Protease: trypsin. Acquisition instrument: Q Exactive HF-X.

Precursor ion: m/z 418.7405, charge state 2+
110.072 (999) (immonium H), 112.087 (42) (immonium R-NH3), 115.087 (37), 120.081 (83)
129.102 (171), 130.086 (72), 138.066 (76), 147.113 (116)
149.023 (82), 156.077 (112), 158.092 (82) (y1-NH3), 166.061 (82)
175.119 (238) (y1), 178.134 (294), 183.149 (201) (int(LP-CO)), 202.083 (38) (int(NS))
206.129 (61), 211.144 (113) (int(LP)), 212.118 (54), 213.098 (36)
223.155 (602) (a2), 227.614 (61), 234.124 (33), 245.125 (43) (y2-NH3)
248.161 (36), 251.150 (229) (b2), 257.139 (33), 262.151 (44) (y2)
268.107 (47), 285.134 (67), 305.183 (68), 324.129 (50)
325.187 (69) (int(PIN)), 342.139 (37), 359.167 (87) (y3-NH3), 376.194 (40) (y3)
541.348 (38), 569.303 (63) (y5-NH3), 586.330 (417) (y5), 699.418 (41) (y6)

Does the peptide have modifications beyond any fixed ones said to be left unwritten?
No.

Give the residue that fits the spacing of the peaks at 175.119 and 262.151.
The two peaks differ by 87.032; this matches serine (S), residue mass 87.032.

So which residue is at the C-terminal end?
The residue is arginine (R).

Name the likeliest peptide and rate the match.
HLPINSR (probable)

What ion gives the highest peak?
That's immonium H at m/z 110.072, in other words the immonium ion of histidine.

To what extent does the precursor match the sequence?
Compared with the calculated m/z (418.7405), the error amounts to 0.0 ppm.

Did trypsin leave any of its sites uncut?
No missed cleavages.

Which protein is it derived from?
Transmembrane emp24 domain-containing protein 10 (TMED10, P49755), residues 35 to 41.